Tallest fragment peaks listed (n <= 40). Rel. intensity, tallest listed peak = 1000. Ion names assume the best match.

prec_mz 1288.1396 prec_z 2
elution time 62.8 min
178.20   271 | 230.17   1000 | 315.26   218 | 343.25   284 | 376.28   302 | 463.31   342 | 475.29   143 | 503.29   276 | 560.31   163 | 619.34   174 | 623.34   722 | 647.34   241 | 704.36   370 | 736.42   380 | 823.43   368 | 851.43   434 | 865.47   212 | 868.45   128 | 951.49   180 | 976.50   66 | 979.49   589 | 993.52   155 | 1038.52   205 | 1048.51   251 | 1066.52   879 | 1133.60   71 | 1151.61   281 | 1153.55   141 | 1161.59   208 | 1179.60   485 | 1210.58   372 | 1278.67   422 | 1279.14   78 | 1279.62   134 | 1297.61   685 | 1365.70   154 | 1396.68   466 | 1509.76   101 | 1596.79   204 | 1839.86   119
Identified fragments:
  230.17 tag ion
  315.26 a1
  343.25 b1
  376.28 y1
  463.31 y2
  475.29 a2
  503.29 b2
  560.31 b3
  619.34 a4
  623.34 y3
  647.34 b4
  704.36 b5
  736.42 y4
  823.43 a6
  851.43 b6
  865.47 y5
  951.49 a7
  976.50 y6-NH3
  979.49 b7
  993.52 y6
  1038.52 a8
  1048.51 b8-H2O
  1066.52 b8
  1151.61 a9
  1153.55 y7
  1161.59 b9-H2O
  1179.60 b9
  1210.58 y8
  1278.67 b10
  1279.14 prec-H2O^2+
  1279.62 prec-NH3^2+
  1297.61 y9
  1365.70 b11
  1396.68 y10
  1509.76 y11
  1596.79 y12
  1839.86 b15
Assignment: (+229.16)-LC(+57.02)GSGFQSIVSGC(+57.02)QEIC(+57.02)SK(+229.16)
Assignment confidence: secure
Mods: a TMT 6/10/11-plex tag on the N-terminus, carbamidomethylation on C2, carbamidomethylation on C13, carbamidomethylation on C17 and a TMT 6/10/11-plex tag on K19; Formula: C102[13C]8H181N27[15N]2O35S3; Monoisotopic mass: 2574.2646 Da; Mass error: +0.0 ppm; Protein's organism: Mus musculus; Precursor neutral mass: 2574.265 Da; Stretches of unproven order: none

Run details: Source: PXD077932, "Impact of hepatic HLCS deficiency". Sample source (organism): Mus musculus. Conditions of this sample: run type: fraction series; material: liver; genotype: Hlcs floxed; time: 24 h fasted; tmt mix: eGFP-injected control and iCre-injected Hlcs liver knockout; fraction: 9. Digestion: trypsin. Fragmentation by HCD; spectra measured on Orbitrap Fusion Lumos.